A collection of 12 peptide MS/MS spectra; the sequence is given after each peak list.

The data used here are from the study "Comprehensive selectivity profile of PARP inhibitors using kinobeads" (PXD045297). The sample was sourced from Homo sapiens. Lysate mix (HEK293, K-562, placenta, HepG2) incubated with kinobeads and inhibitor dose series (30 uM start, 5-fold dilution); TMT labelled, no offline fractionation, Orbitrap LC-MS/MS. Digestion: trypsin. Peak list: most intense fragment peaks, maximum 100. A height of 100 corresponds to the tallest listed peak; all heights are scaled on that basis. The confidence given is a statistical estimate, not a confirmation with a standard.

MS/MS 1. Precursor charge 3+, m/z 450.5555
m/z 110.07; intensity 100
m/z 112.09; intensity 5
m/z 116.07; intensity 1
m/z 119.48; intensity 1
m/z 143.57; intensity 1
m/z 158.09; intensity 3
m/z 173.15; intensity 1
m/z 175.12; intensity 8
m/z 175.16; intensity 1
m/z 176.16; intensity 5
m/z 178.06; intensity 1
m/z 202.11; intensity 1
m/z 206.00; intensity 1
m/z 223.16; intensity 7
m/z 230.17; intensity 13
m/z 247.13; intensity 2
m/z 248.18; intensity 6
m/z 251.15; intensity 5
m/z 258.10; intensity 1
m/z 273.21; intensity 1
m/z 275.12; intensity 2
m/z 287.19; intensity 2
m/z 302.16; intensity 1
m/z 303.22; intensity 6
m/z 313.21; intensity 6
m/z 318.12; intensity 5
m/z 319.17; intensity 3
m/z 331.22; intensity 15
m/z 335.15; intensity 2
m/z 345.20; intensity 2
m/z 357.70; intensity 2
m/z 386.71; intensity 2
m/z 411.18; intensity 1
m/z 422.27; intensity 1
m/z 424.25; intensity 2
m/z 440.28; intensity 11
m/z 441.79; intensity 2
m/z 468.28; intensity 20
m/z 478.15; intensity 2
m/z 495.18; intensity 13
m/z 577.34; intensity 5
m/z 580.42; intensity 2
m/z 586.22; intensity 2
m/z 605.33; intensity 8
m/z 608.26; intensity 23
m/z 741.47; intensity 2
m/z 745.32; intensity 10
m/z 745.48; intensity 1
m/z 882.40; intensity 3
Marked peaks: 175.12 is y_1, 335.15 is y_2, 495.18 is y_3, 608.26 is y_4, 745.32 is y_5, 331.22 is b_1, 468.28 is b_2, 605.33 is b_3, 158.09 is y_1-NH3, 318.12 is y_2-NH3, 478.15 is y_3-NH3, 303.22 is a_1, 440.28 is a_2, 577.34 is a_3, 223.16 is int(HL-CO), 247.13 is int(HH-CO), 251.15 is int(HL), 275.12 is int(HH), 110.07 is imm H, 112.09 is imm R-NH3, 230.17 is intact tag
Possible identities:
#1 [TMT6plex]-THHHLC[Carbamidomethyl]C[Carbamidomethyl]R	99%
PTMs: a TMT 6/10/11-plex tag on the N-terminus, carbamidomethylation on C6 and carbamidomethylation on C7; Share of listed intensity explained: 82%; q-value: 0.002; Precursor neutral mass: 1348.645 Da

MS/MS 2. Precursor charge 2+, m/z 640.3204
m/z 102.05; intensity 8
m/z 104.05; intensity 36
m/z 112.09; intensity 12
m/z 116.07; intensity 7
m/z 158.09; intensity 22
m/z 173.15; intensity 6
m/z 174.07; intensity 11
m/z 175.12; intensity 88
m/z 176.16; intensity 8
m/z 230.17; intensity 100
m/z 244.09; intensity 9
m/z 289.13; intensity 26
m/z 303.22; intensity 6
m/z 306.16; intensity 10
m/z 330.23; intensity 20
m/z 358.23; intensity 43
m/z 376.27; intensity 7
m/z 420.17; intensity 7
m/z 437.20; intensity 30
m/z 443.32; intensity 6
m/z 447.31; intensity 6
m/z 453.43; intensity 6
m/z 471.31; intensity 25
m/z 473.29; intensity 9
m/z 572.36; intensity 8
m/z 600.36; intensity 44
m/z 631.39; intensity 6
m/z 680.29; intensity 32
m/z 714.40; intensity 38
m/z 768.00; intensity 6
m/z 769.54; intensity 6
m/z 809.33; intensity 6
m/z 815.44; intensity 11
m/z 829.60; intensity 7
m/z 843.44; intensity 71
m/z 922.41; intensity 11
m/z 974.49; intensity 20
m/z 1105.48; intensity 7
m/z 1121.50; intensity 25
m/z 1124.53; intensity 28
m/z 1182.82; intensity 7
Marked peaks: 175.12 is y_1, 306.16 is y_2, 437.20 is y_3, 680.29 is y_5, 809.33 is y_6, 922.41 is y_7, 358.23 is b_1, 471.31 is b_2, 600.36 is b_3, 714.40 is b_4, 843.44 is b_5, 974.49 is b_6, 158.09 is y_1-NH3, 289.13 is y_2-NH3, 420.17 is y_3-NH3, 330.23 is a_1, 443.32 is a_2, 572.36 is a_3, 815.44 is a_5, 244.09 is int(EN), 102.05 is imm E, 104.05 is imm M, 112.09 is imm R-NH3, 230.17 is intact tag
Possible identities:
#1 [TMT6plex]-QLENEMMR	99%
PTMs: a TMT 6/10/11-plex tag on the N-terminus; Share of listed intensity explained: 81%; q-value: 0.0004; Precursor neutral mass: 1278.626 Da

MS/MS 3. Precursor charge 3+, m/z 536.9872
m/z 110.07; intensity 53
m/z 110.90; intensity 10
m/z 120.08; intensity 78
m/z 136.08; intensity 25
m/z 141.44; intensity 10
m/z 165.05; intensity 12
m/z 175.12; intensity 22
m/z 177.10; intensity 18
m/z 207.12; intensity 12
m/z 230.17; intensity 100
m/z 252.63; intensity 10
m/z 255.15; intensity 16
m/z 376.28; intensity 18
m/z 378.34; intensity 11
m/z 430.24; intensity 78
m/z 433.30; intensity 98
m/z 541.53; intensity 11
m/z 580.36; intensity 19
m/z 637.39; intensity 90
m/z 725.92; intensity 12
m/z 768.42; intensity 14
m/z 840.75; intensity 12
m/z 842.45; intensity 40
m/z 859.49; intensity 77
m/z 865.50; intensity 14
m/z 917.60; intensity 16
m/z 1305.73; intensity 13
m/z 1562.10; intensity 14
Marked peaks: 376.28 is y_1, 433.30 is y_2, 580.36 is y_3, 637.39 is y_4, 865.50 is y_6, 859.49 is b_6, 430.24 is b_6^2, 842.45 is b_6-NH3, 120.08 is imm F, 230.17 is intact tag
Possible identities:
#1 [TMT6plex]-RASLSDIGFGK[TMT6plex]	99%
PTMs: a TMT 6/10/11-plex tag on the N-terminus and a TMT 6/10/11-plex tag on K11; Share of listed intensity explained: 68%; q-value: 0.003; Precursor neutral mass: 1607.940 Da

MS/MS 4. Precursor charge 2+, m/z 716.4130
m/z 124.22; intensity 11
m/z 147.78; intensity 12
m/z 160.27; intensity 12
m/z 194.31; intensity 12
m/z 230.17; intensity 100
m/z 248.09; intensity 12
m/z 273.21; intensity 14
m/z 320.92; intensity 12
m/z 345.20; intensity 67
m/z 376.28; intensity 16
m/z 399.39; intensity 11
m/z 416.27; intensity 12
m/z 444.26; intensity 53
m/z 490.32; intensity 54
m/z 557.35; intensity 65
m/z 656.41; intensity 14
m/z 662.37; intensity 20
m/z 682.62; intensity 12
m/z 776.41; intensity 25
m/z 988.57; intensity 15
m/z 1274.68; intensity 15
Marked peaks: 376.28 is y_1, 490.32 is y_2, 662.37 is y_4, 776.41 is y_5, 988.57 is y_7, 345.20 is b_1, 444.26 is b_2, 557.35 is b_3, 656.41 is b_4, 416.27 is a_2, 230.17 is intact tag
Possible identities:
#1 [TMT6plex]-DVLVNGDNK[TMT6plex]	99%
PTMs: a TMT 6/10/11-plex tag on the N-terminus and a TMT 6/10/11-plex tag on K9; Share of listed intensity explained: 78%; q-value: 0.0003; Precursor neutral mass: 1430.811 Da

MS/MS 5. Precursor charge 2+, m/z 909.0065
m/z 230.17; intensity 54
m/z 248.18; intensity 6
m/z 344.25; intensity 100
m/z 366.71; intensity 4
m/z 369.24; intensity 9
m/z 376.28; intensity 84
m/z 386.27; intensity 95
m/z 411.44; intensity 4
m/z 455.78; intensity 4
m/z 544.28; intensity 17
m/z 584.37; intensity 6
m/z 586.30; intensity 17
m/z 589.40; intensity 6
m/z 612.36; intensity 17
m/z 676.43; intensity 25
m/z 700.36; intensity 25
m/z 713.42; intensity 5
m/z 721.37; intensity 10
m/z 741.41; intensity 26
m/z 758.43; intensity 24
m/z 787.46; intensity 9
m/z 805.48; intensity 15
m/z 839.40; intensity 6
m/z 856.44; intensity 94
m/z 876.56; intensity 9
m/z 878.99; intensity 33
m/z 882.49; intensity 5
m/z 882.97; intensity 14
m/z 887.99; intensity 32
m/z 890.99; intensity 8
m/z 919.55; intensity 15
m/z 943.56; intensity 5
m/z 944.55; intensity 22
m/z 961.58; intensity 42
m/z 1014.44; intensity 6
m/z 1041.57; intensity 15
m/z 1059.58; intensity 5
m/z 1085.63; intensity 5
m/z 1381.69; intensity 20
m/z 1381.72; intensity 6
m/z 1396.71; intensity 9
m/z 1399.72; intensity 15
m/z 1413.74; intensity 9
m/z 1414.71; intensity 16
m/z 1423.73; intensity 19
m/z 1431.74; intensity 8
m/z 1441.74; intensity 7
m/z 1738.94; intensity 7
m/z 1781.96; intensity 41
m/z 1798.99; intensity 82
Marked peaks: 376.28 is y_1, 589.40 is y_3, 676.43 is y_4, 805.48 is y_5, 961.58 is y_6, 1431.74 is y_10, 386.27 is b_1, 612.36 is b_3, 741.41 is b_4, 856.44 is b_5, 1441.74 is b_10, 721.37 is b_10^2, 787.46 is y_5-H2O, 943.56 is y_6-H2O, 944.55 is y_6-NH3, 1059.58 is y_7-NH3, 1413.74 is y_10-H2O, 1414.71 is y_10-NH3, 839.40 is b_5-NH3, 1423.73 is b_10-H2O, 584.37 is a_3, 713.42 is a_4, 230.17 is intact tag
Possible identities:
#1 [TMT6plex]-RPEEDRESGRK[TMT6plex]	99%
PTMs: a TMT 6/10/11-plex tag on the N-terminus and a TMT 6/10/11-plex tag on K11; Share of listed intensity explained: 52%; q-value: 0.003; Precursor neutral mass: 1815.998 Da

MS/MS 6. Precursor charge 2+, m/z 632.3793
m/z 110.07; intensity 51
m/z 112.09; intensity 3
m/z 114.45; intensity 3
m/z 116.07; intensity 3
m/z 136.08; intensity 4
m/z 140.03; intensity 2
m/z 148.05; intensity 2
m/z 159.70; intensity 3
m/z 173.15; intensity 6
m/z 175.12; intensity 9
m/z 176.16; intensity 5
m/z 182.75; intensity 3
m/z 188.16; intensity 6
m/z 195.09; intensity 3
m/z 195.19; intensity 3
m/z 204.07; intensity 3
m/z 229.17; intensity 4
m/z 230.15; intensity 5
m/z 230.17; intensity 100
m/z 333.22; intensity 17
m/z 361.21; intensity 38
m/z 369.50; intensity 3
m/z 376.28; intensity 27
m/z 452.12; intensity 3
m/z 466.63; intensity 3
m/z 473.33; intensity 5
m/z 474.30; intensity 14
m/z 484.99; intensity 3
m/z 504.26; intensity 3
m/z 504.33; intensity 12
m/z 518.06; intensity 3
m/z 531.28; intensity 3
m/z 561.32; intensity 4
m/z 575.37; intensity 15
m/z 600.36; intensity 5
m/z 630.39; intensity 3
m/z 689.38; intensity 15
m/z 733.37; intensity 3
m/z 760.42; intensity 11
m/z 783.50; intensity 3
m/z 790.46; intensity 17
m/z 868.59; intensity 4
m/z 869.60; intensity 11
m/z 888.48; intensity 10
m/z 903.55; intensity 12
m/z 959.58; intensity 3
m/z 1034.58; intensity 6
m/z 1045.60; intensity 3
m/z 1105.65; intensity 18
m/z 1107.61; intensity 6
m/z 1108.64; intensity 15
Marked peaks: 376.28 is y_1, 504.33 is y_2, 575.37 is y_3, 790.46 is y_5, 903.55 is y_6, 361.21 is b_1, 474.30 is b_2, 561.32 is b_3, 689.38 is b_4, 760.42 is b_5, 888.48 is b_6, 333.22 is a_1, 230.17 is intact tag
Possible identities:
#1 [TMT6plex]-MISQAQK[TMT6plex]	98%
PTMs: a TMT 6/10/11-plex tag on the N-terminus and a TMT 6/10/11-plex tag on K7; Share of listed intensity explained: 57%; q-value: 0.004; Precursor neutral mass: 1262.744 Da

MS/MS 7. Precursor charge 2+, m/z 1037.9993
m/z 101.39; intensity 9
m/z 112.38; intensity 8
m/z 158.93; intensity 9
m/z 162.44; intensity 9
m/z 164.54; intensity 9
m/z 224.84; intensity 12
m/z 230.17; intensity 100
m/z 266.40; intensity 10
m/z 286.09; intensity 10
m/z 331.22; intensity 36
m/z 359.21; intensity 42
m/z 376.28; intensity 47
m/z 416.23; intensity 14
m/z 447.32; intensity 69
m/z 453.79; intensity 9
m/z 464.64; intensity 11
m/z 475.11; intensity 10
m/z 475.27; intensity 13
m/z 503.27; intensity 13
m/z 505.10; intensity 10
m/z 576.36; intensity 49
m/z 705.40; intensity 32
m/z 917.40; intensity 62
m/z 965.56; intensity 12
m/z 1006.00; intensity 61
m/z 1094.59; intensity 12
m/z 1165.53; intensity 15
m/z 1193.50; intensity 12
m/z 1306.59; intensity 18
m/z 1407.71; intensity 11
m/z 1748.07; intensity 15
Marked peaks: 376.28 is y_1, 447.32 is y_2, 576.36 is y_3, 705.40 is y_4, 965.56 is y_6, 1094.59 is y_7, 359.21 is b_1, 416.23 is b_2, 503.27 is b_3, 1407.71 is y_10-H2O, 917.40 is b_7-CH4SO, 331.22 is a_1, 475.27 is a_3, 1006.00 is prec-CH4SO^2, 230.17 is intact tag
Possible identities:
#1 [TMT6plex]-EGSM[Oxidation]SEDEFIEEAK[TMT6plex]	99%
PTMs: a TMT 6/10/11-plex tag on the N-terminus, oxidation on M4 and a TMT 6/10/11-plex tag on K14; Share of listed intensity explained: 77%; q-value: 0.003; Precursor neutral mass: 2073.984 Da

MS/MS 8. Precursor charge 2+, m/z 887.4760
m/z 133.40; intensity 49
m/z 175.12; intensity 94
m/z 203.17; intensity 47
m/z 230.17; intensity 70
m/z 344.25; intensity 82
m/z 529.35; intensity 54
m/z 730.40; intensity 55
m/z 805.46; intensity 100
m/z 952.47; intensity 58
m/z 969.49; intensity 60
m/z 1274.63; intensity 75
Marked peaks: 175.12 is y_1, 529.35 is y_4, 805.46 is y_6, 1274.63 is y_10, 969.49 is b_6, 952.47 is b_6-NH3, 230.17 is intact tag
Possible identities:
#1 [TMT6plex]-RNPQEDFELIQR	90%
PTMs: a TMT 6/10/11-plex tag on the N-terminus; Share of listed intensity explained: 69%; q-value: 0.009; Precursor neutral mass: 1772.937 Da

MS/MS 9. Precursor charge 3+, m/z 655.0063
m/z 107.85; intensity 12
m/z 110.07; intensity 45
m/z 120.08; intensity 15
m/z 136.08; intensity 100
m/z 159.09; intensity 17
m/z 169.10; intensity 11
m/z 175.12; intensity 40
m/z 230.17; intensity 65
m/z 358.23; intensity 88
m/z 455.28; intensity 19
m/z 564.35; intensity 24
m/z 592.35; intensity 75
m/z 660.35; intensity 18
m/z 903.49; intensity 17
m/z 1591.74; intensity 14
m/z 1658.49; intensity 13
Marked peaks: 175.12 is y_1, 660.35 is y_5, 903.49 is y_8, 358.23 is b_1, 455.28 is b_2, 592.35 is b_3, 564.35 is a_3, 110.07 is imm H, 120.08 is imm F, 136.08 is imm Y, 159.09 is imm W, 230.17 is intact tag
Possible identities:
#1 [TMT6plex]-QPHYSAFGSVGEWLR	90%
PTMs: a TMT 6/10/11-plex tag on the N-terminus; Share of listed intensity explained: 91%; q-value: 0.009; Precursor neutral mass: 1961.997 Da

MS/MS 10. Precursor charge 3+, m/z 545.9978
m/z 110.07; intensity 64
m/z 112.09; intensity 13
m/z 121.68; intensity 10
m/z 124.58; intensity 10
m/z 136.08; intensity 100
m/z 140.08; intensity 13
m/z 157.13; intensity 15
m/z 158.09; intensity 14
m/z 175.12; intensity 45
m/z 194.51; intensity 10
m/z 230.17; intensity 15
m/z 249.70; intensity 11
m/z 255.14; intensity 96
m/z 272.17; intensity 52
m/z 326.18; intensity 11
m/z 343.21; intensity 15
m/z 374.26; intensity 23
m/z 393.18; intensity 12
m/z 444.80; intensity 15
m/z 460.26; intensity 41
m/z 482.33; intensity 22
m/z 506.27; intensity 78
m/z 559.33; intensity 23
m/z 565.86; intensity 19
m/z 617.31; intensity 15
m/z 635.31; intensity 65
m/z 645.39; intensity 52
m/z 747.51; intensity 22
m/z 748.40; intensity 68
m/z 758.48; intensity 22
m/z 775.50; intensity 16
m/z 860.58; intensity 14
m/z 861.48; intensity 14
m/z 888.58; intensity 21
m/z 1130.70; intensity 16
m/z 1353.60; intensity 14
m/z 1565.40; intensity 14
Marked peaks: 175.12 is y_1, 272.17 is y_2, 343.21 is y_3, 506.27 is y_4, 635.31 is y_5, 748.40 is y_6, 861.48 is y_7, 775.50 is b_4, 888.58 is b_5, 444.80 is b_5^2, 1130.70 is b_7, 565.86 is b_7^2, 158.09 is y_1-NH3, 255.14 is y_2-NH3, 326.18 is y_3-NH3, 617.31 is y_5-H2O, 482.33 is b_2-NH3, 645.39 is b_3-NH3, 758.48 is b_4-NH3, 112.09 is imm R-NH3, 136.08 is imm Y, 230.17 is intact tag
Possible identities:
#1 [TMT6plex]-RIYLILEYAPR	99%
PTMs: a TMT 6/10/11-plex tag on the N-terminus; Share of listed intensity explained: 73%; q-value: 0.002; Precursor neutral mass: 1634.972 Da

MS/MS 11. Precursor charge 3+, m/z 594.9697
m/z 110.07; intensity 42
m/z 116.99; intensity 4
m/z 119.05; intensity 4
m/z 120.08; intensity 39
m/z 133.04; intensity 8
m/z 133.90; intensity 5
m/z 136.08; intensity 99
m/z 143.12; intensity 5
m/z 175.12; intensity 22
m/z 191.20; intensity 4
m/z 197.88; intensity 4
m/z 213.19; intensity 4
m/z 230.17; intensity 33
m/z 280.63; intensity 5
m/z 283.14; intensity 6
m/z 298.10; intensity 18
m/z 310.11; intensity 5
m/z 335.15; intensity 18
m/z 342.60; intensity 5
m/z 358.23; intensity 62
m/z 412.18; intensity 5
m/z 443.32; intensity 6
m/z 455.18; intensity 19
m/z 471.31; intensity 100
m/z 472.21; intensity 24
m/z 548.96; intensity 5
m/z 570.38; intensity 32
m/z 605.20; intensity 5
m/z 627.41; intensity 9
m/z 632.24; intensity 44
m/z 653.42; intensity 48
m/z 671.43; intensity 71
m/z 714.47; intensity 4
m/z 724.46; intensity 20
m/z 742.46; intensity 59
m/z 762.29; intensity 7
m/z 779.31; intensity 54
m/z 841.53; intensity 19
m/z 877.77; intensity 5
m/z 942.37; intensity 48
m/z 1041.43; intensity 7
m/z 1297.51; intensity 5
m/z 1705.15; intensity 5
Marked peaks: 175.12 is y_1, 335.15 is y_2, 472.21 is y_3, 632.24 is y_4, 779.31 is y_5, 942.37 is y_6, 1041.43 is y_7, 358.23 is b_1, 471.31 is b_2, 570.38 is b_3, 671.43 is b_4, 742.46 is b_5, 841.53 is b_6, 455.18 is y_3-NH3, 762.29 is y_5-NH3, 653.42 is b_4-H2O, 724.46 is b_5-H2O, 443.32 is a_2, 714.47 is a_5, 298.10 is int(C[Carbamidomethyl]H), 605.20 is int(FC[Carbamidomethyl]HC[Carbamidomethyl]), 110.07 is imm H, 120.08 is imm F, 133.04 is imm C(cam), 136.08 is imm Y, 230.17 is intact tag
Possible identities:
#1 [TMT6plex]-QIVTAVYFC[Carbamidomethyl]HC[Carbamidomethyl]R	99%
PTMs: a TMT 6/10/11-plex tag on the N-terminus, carbamidomethylation on C9 and carbamidomethylation on C11; Share of listed intensity explained: 91%; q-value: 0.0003; Precursor neutral mass: 1781.887 Da

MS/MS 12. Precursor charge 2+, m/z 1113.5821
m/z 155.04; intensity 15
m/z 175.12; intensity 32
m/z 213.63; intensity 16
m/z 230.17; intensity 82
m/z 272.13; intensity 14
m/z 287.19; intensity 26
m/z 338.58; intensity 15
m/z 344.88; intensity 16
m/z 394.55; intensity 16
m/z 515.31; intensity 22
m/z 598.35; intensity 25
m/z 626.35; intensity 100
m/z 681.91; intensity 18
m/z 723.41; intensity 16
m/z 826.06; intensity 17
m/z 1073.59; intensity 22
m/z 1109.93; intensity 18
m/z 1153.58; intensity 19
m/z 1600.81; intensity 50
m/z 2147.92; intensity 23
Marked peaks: 175.12 is y_1, 1073.59 is y_11, 1600.81 is y_16, 287.19 is b_1, 626.35 is b_4, 723.41 is b_5, 1153.58 is b_9, 598.35 is a_4, 230.17 is intact tag
Possible identities:
#1 [TMT6plex]-GPNQPVESDESLGGLSAALR	90%
PTMs: a TMT 6/10/11-plex tag on the N-terminus; Share of listed intensity explained: 66%; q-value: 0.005; Precursor neutral mass: 2225.150 Da